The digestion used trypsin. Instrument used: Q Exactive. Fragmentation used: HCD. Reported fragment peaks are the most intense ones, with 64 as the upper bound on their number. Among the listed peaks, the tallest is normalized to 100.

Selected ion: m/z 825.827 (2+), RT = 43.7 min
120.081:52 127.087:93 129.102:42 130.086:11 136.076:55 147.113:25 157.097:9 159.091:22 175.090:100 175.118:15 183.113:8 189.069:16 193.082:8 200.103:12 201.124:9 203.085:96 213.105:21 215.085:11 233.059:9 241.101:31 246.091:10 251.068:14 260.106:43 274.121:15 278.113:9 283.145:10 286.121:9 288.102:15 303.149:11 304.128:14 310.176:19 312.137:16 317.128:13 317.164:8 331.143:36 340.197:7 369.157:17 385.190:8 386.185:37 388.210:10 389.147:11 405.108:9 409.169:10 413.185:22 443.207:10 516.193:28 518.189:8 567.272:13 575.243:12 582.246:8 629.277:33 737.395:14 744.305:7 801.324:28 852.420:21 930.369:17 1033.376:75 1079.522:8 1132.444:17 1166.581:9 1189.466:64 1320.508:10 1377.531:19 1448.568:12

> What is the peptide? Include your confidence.
AMAGMGVCEGDLCCYK, high, 99%

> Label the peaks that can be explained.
[(147.113, "y1"), (310.176, "y2"), (413.185, "y3"), (516.193, "y4"), (629.277, "y5"), (744.305, "y6"), (801.324, "y7"), (930.369, "y8"), (1033.376, "y9"), (1132.444, "y10"), (1189.466, "y11"), (1320.508, "y12"), (1377.531, "y13"), (1448.568, "y14"), (203.085, "b2"), (274.121, "b3"), (331.143, "b4"), (129.102, "y1-H2O"), (130.086, "y1-NH3"), (175.090, "a2"), (303.149, "a4"), (157.097, "internal-GV"), (189.069, "internal-GM"), (233.059, "internal-CE"), (246.091, "internal-GMG"), (260.106, "internal-MAG"), (317.128, "internal-AGMG"), (389.147, "internal-GVCE"), (405.108, "internal-CEGD"), (136.076, "Y immonium")]